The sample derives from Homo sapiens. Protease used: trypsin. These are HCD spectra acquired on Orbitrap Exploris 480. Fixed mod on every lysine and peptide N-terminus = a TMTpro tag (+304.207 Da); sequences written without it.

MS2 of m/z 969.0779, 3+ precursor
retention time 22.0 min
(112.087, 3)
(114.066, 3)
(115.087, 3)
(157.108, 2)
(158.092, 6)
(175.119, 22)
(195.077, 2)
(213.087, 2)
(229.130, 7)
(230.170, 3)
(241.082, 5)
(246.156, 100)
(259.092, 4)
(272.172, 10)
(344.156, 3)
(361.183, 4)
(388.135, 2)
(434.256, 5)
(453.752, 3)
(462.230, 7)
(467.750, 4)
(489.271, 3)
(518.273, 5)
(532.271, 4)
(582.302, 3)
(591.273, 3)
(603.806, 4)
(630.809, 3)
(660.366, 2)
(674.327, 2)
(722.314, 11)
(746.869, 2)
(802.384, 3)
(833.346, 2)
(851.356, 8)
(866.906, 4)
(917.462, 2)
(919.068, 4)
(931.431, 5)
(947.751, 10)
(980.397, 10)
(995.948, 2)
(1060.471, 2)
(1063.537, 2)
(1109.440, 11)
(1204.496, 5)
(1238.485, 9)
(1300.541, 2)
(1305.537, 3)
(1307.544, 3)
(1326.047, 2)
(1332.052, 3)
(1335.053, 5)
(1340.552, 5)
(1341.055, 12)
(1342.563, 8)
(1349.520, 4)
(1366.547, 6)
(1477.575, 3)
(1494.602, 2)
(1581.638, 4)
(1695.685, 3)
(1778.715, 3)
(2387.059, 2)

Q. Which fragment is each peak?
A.
112.087 → immonium R-NH3
157.108 → y1-H2O
158.092 → y1-NH3
175.119 → y1
229.130 → y2-NH3
241.082 → internal EE-H2O
246.156 → y2
259.092 → internal EE
344.156 → y3-NH3
361.183 → y3
388.135 → internal EEE
434.256 → b1
462.230 → y4
467.750 → b5^2
532.271 → b6^2
591.273 → y5
660.366 → b3-NH3
722.314 → y6
833.346 → y7-H2O
851.356 → y7
917.462 → b5-NH3
947.751 → prec-CH4SO^3
980.397 → y8
1063.537 → b6
1109.440 → y9
1238.485 → y10
1349.520 → y11-NH3
1366.547 → y11
1477.575 → y12-NH3
1494.602 → y12
1581.638 → y13
1695.685 → y14
1778.715 → y15-CH4SO

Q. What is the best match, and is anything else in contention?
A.
- ESRQEEM[+15.9949]NSQQEEEEMETDAR (confidence 99%)

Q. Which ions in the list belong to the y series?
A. y1, y2, y3, y4, y5, y6, y7, y8, y9, y10, y11, y12, y13 and y14.

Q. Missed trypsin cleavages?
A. The number of missed sites is 1: after R3.

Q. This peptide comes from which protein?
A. Splicing factor 3B subunit 2 (SF3B2, Q13435), residues 281 to 301.